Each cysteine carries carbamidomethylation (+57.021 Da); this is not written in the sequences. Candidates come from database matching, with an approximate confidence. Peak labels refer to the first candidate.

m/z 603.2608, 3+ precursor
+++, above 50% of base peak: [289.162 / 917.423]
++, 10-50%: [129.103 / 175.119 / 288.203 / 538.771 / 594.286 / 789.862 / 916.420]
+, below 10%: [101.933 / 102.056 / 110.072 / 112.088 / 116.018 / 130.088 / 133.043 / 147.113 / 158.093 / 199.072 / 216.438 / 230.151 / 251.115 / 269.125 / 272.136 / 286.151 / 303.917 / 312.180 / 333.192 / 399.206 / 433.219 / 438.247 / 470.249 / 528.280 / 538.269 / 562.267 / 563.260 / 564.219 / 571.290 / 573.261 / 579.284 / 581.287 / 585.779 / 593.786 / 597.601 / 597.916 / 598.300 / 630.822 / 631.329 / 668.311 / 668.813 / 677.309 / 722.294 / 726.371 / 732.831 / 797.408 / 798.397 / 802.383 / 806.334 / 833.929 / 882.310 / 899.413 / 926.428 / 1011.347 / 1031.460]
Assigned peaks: {"y1": 147.113, "y2": 333.192, "y3": 470.249, "y4": 598.300, "y5": 726.371, "y6": 797.408, "y6++": 399.206, "b3": 433.219, "b4": 562.267, "b5": 722.294, "b6": 882.310, "b7": 1011.347, "y1-H2O": 129.103, "y1-NH3": 130.088, "y4-NH3": 581.287, "immonium E": 102.056, "immonium H": 110.072, "immonium R-NH3": 112.088, "immonium C(cam)": 133.043}
Likeliest peptide: RFEECCEAQQHWK, 90%
Modifications: only the fixed ones | Calculated monoisotopic mass: 1806.7566 Da | Share of listed intensity explained: 17% | Bond coverage: 10 of 12 | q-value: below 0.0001 | Source protein: Tetratricopeptide repeat protein 39A (Ttc39a, A2ACP1) | Protein positions: 302-314 | Order not shown by the fragments: R1-E3
Further peaks fit a co-eluting peptide: ERLELCDNR, charge 2, m/z 602.79; its peaks: y1 175.119, b2 286.151, y2 289.162, b4 528.280, y4 564.219, y5 677.309, b7 916.420

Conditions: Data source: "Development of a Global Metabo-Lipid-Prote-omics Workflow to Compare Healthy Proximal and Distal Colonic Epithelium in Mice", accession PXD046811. The sample comes from Mus musculus. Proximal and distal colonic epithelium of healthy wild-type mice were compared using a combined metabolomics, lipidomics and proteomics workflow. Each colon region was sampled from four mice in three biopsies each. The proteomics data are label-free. Experimental condition: genotype: wild type; health: healthy. The protease used was trypsin. Measured on Q Exactive HF-X (HCD).